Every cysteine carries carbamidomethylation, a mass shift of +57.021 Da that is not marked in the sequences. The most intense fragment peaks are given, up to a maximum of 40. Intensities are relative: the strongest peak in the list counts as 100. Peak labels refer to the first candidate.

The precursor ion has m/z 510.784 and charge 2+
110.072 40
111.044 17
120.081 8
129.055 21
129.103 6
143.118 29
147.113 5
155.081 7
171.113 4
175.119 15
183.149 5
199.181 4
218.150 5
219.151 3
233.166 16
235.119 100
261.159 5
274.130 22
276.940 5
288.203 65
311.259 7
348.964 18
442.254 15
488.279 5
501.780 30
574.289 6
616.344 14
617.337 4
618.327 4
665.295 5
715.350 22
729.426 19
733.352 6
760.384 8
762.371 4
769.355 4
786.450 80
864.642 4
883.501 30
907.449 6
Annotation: 175.119 is y1; 288.203 is y2; 488.279 is y4; 616.344 is y5; 729.426 is y6; 786.450 is y7; 883.501 is y8; 442.254 is y8(2+); 235.119 is b2; 274.130 is b3-H2O; 715.350 is b7-H2O; 501.780 is precursor-H2O(2+); 143.118 is internal-GI-CO; 155.081 is internal-PG; 171.113 is internal-GI; 110.072 is immonium H
Possible peptides:
#1 HPGIQAELR | 99%
Theoretical neutral mass: 1019.5512 Da
Matched intensity: 74%
Backbone bonds with an ion: 7 of 8
Protein: Nuclear pore membrane glycoprotein 210 (NUP210, Q8TEM1)
Position in protein: 907-915
Stretches of unproven order: A6-E7

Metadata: Organism of origin: Homo sapiens. The fragments were produced by HCD.